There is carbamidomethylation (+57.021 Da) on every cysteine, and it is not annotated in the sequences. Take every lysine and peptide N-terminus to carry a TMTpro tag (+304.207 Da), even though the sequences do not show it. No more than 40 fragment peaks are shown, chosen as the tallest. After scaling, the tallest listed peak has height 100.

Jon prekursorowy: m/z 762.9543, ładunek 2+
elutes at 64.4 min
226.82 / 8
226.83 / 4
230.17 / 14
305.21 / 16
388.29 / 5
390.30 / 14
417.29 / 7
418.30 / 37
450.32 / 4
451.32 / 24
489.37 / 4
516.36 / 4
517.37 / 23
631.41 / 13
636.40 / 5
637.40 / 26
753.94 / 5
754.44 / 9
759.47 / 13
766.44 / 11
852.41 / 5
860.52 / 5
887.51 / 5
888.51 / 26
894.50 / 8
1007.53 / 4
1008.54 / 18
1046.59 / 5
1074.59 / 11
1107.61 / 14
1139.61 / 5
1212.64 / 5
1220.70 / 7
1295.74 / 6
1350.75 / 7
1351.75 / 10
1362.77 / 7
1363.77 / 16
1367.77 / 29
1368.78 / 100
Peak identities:
b1 418.30
y2 637.40
b5 888.51
y1 451.32
b2 517.37
y5 1008.54
cleaved tag 305.21
a1 390.30
y6 1107.61
b4 759.47
b3 631.41
b6 1074.59
y3 766.44
precursor-NH3(2+) 754.44
y4 894.50
a5 860.52
precursor-H2O(2+) 753.94
a6 1046.59
a2 489.37
Best candidate: LVNQEWK
Probability correct: 0.99
Formula: C58[13C]14H115N13[15N]4O18; Precursor error: -1.1 ppm; Explained intensity: 52%; Cleavages seen: 6 of 6; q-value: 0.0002

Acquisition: Proteins were cut into peptides with trypsin. Spectrometer: Orbitrap Fusion Lumos.